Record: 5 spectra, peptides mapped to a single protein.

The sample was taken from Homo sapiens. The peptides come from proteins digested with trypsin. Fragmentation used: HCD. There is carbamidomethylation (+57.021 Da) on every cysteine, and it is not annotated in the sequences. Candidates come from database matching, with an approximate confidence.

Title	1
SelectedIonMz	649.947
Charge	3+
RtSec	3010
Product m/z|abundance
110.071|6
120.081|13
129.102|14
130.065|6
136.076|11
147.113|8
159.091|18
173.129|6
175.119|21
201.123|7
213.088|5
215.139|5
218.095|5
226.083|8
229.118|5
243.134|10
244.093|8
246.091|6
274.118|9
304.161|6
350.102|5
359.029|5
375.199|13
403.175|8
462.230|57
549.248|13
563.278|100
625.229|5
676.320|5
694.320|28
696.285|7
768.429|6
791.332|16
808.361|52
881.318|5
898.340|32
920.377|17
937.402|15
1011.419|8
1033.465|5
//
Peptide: WSFQM[Oxidation]SDLENMTSAER
Confidence: 99%
Identified fragments: {"y(1)": 175.119, "y(2)": 304.161, "y(3)": 375.199, "y(4)": 462.230, "y(5)": 563.278, "y(6)": 694.320, "y(7)": 808.361, "y(8)": 937.402, "b(2)": 274.118, "b(4)": 549.248, "b(5)": 696.285, "b(7)": 898.340, "b(8)": 1011.419, "y(7)-NH3": 791.332, "y(8)-NH3": 920.377, "y(9)-NH3": 1033.465, "b(3)-H2O": 403.175, "b(7)-NH3": 881.318, "int(DL-CO)": 201.123, "int(LE-CO)": 215.139, "int(NM-CO)": 218.095, "int(EN-H2O)": 226.083, "int(DL)": 229.118, "int(LE)": 243.134, "int(EN)": 244.093, "int(NM)": 246.091, "int(M[Oxidation]SD)": 350.102, "immonium F": 120.081, "immonium W": 159.091}

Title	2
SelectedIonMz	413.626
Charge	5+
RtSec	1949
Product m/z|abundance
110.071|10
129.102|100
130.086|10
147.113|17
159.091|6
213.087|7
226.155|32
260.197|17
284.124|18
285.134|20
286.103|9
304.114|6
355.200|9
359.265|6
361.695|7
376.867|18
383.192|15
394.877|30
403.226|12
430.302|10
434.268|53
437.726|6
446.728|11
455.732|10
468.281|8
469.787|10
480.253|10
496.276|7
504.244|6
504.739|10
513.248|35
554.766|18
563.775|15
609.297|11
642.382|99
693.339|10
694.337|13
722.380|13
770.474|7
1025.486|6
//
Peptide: KDVHEITSDTAPKPDAVLK
Confidence: 99%
Identified fragments: {"y(1)": 147.113, "y(2)": 260.197, "y(3)": 359.265, "y(4)": 430.302, "y(6)": 642.382, "y(7)": 770.474, "y(8)++": 434.268, "y(9)++": 469.787, "b(4)": 480.253, "b(5)": 609.297, "b(6)": 722.380, "b(6)++": 361.695, "b(8)++": 455.732, "b(9)": 1025.486, "b(9)++": 513.248, "b(10)++": 563.775, "y(1)-H2O": 129.102, "y(1)-NH3": 130.086, "b(8)-H2O++": 446.728, "b(9)-H2O++": 504.244, "b(9)-NH3++": 504.739, "b(10)-H2O++": 554.766, "int(PD)": 213.087, "int(PK)": 226.155, "int(PDA)": 284.124, "int(TSD-H2O)": 286.103, "int(TSD)": 304.114, "int(PDAV)": 383.192, "int(PDAVL)": 496.276, "immonium H": 110.071}

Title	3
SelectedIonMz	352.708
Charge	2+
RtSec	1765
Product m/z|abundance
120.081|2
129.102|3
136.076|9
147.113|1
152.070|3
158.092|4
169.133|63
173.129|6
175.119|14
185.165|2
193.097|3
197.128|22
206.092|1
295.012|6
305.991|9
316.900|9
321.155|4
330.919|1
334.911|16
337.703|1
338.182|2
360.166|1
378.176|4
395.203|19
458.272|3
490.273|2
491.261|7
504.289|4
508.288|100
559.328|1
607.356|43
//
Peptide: PVLGYR
Confidence: 99%
Identified fragments: {"y(1)": 175.119, "y(2)": 338.182, "y(3)": 395.203, "y(4)": 508.288, "y(5)": 607.356, "b(2)": 197.128, "y(1)-NH3": 158.092, "y(2)-NH3": 321.155, "y(3)-NH3": 378.176, "y(4)-NH3": 491.261, "a(2)": 169.133, "immonium Y": 136.076}

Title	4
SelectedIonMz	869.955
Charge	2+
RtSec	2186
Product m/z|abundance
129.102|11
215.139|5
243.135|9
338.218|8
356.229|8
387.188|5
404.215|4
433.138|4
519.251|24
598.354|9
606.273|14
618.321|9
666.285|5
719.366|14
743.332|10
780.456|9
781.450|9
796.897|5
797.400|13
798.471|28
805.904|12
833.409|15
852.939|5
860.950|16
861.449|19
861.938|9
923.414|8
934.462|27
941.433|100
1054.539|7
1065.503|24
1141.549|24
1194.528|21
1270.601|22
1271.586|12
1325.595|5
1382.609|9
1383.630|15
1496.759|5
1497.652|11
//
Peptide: KNLLESIPTHSDQEK
Confidence: 99%
Identified fragments: {"y(3)": 404.215, "y(5)": 606.273, "y(6)": 743.332, "y(8)": 941.433, "y(10)": 1141.549, "y(11)": 1270.601, "y(13)": 1496.759, "y(14)++": 805.904, "b(3)": 356.229, "b(5)": 598.354, "b(7)": 798.471, "b(14)++": 796.897, "y(1)-H2O": 129.102, "y(3)-NH3": 387.188, "y(8)-H2O": 923.414, "b(3)-H2O": 338.218, "b(7)-H2O": 780.456, "b(7)-NH3": 781.450, "parent-H2O++": 860.950, "int(LE-CO)": 215.139, "int(LE)": 243.135, "int(PTHSDQ)": 666.285, "parent-H2O++ M+1": 861.449}

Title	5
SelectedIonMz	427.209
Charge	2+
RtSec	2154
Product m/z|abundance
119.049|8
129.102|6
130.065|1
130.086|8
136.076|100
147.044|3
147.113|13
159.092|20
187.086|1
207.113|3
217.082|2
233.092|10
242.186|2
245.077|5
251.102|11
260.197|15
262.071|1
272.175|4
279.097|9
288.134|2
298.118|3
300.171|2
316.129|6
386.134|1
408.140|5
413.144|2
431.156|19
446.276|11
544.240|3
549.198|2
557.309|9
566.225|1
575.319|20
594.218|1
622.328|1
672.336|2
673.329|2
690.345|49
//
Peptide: YDEWIK
Confidence: 99%
Identified fragments: {"y(1)": 147.113, "y(2)": 260.197, "y(3)": 446.276, "y(4)": 575.319, "y(5)": 690.345, "b(2)": 279.097, "b(3)": 408.140, "b(4)": 594.218, "y(1)-H2O": 129.102, "y(1)-NH3": 130.086, "y(2)-H2O": 242.186, "y(4)-H2O": 557.309, "y(5)-H2O": 672.336, "a(2)": 251.102, "a(4)": 566.225, "int(DE-CO)": 217.082, "int(DE)": 245.077, "int(WI-CO)": 272.175, "int(EW-CO)": 288.134, "int(EW-H2O)": 298.118, "int(WI)": 300.171, "int(EW)": 316.129, "int(DEW-H2O)": 413.144, "int(DEW)": 431.156, "int(DEWI)": 544.240, "immonium Y": 136.076, "immonium W": 159.092}

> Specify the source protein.
AT-rich interactive domain-containing protein 4B (ARID4B, Q4LE39).

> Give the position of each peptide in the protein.
KDVHEITSDTAPKPDAVLK (228-246), PVLGYR (331-336), KNLLESIPTHSDQEK (473-487), YDEWIK (615-620), WSFQMSDLENMTSAER (1217-1232).

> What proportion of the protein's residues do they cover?
The peptides cover 62 of the 1312 residues, i.e. 5%.